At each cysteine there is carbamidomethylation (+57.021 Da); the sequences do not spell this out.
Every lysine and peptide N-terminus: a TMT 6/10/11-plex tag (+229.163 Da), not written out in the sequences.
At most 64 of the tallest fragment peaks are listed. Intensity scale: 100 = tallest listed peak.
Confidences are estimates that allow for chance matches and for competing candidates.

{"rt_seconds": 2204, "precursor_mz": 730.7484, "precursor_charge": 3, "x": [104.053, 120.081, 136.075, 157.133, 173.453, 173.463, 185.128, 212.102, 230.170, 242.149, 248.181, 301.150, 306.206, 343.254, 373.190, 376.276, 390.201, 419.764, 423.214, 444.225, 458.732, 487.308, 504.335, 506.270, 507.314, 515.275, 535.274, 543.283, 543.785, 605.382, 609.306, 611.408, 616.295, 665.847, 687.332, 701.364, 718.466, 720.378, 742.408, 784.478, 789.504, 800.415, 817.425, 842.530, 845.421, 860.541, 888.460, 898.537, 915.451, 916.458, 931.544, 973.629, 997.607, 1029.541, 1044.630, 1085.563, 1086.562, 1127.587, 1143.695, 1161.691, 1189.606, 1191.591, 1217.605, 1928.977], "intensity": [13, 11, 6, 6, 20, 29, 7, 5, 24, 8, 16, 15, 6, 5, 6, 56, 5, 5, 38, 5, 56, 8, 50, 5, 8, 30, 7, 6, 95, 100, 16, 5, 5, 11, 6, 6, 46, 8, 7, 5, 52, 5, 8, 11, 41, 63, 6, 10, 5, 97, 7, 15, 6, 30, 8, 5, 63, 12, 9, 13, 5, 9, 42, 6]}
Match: GDESNIAIGMIAALTQK 99%
Formula: C89[13C]8H166N22[15N]2O30S; Error: +4.7 ppm; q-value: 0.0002; Protein: Fibrous sheath-interacting protein 2 (FSIP2, Q5CZC0); Order not fixed by the main ion series: G1-I6
Ion assignments: imm M = 104.053; int IA-CO = 157.133; int IA = 185.128; whole tag = 230.170; int AIG = 242.149; int AIGM = 373.190; y1 = 376.276; y2 = 504.335; y3 = 605.382; y4 = 718.466; y5 = 789.504; a6 = 817.425; y6-H2O = 842.530; b6 = 845.421; y6 = 860.541; a7 = 888.460; b7 = 916.458; y7 = 973.629; b8 = 1029.541; b9 = 1086.562; y9 = 1161.691; a10 = 1189.606; b10 = 1217.605

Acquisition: The sample is from Homo sapiens. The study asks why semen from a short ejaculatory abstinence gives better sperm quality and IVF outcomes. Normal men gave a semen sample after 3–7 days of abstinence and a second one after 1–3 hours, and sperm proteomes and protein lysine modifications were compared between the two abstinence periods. Sample conditions: material: sperm from semen; clinical group: normal. The digestion used trypsin. Instrument: Orbitrap Fusion, HCD.